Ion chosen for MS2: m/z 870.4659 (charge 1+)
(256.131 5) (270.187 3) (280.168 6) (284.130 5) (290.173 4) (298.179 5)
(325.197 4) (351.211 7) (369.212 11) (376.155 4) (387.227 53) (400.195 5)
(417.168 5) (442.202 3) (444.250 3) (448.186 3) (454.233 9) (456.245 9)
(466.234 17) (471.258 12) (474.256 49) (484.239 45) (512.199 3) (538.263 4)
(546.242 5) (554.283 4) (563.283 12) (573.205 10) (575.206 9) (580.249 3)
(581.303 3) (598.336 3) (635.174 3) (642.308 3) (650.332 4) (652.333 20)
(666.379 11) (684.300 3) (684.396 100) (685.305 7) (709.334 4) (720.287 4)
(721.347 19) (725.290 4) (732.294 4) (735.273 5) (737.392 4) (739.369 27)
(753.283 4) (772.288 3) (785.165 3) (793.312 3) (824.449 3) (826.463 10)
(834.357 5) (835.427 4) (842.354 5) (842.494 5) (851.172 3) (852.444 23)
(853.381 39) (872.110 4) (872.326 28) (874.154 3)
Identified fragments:
- 684.396: y7
- 387.227: y4
- 474.256: y5
- 484.239: b5
- 739.369: b8
- 852.444: prec-H2O
- 652.333: b7
- 721.347: b8-H2O
- 466.234: b5-H2O
- 563.283: b6-H2O
- 666.379: y7-H2O
- 369.212: y4-H2O
- 456.245: y5-H2O
- 280.168: internal PIS-H2O
- 256.131: a3
- 298.179: internal PIS
- 284.130: b3
- 290.173: y3
- 581.303: b6
Proposed peptide: DAPISPASI - 99%
Calculated monoisotopic mass: 869.4494 Da | Precursor error: +10.5 ppm | Matched intensity: 62% | Bonds covered: 7 of 8 | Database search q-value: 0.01 | Taxon: Homo sapiens | Order taken from the database: D1-A2

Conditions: The sample was taken from Homo sapiens. Protease digestion: not performed. MS instrument: timsTOF SCP.